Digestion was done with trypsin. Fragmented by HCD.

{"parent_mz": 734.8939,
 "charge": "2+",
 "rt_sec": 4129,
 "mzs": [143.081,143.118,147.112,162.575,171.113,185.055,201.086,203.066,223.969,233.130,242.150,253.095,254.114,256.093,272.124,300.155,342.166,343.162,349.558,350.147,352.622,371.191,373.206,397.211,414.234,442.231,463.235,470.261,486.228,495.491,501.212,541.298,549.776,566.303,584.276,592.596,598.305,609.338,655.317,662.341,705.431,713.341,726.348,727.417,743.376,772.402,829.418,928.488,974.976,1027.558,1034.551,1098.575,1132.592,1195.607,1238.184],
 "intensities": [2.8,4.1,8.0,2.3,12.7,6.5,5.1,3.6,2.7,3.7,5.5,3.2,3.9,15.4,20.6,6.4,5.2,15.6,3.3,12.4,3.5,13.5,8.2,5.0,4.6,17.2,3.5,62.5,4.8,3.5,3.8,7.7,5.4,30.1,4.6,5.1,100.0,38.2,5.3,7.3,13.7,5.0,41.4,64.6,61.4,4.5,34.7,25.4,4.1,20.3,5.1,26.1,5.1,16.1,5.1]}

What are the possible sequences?
- VAEAAVVGYPHDIK (0.99)

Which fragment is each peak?
609.338 (y5) | 829.418 (y7) | 1098.575 (y10) | 928.488 (y8) | 272.124 (AEA internal) | 1027.558 (y9) | 442.231 (b5) | 343.162 (AEAA internal) | 371.191 (b4) | 171.113 (b2) | 350.147 (PHD internal) | 147.112 (y1) | 541.298 (b6) | 300.155 (b3) | 242.150 (AAV internal) | 414.234 (a5) | 772.402 (y6) | 143.118 (a2) | 254.114 (AEA-H2O internal)